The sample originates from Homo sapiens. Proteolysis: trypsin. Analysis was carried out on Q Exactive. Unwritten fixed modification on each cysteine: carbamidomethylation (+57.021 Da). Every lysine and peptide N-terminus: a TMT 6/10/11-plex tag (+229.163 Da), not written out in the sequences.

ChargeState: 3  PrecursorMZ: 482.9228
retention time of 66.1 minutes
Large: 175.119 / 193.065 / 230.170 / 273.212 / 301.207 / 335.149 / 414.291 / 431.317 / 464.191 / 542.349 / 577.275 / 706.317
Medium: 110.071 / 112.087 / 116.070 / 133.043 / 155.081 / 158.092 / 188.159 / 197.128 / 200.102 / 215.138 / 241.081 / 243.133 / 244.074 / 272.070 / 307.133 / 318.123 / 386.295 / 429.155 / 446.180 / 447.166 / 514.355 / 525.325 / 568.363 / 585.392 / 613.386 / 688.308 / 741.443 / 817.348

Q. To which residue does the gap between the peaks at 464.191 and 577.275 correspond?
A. They sit 113.084 apart, and that matches leucine or isoleucine (L/I) (residue mass 113.084).

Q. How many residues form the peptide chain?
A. Peptide length = 10 residues.

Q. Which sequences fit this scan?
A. ALQAQEIECR (prob. 0.99)

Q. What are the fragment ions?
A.
ion	m/z
y1	175.119
y2	335.149
y3	464.191
y4	577.275
y5	706.317
b1	301.207
b2	414.291
b3	542.349
b4	613.386
b5	741.443
y1-17	158.092
y2-17	318.123
y3-18	446.180
y3-17	447.166
y5-18	688.308
y6-17	817.348
b3-17	525.325
a1	273.212
a2	386.295
a3	514.355
a4	585.392
int(QA)	200.102
int(EI-28)	215.138
int(EI)	243.133
imm. R-17	112.087
imm. C(cam)	133.043
whole tag	230.170

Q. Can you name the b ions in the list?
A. b1, b2, b3, b4 and b5.

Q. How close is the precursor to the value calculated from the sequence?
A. Compared with the calculated m/z (482.9239), the error amounts to -2.3 ppm.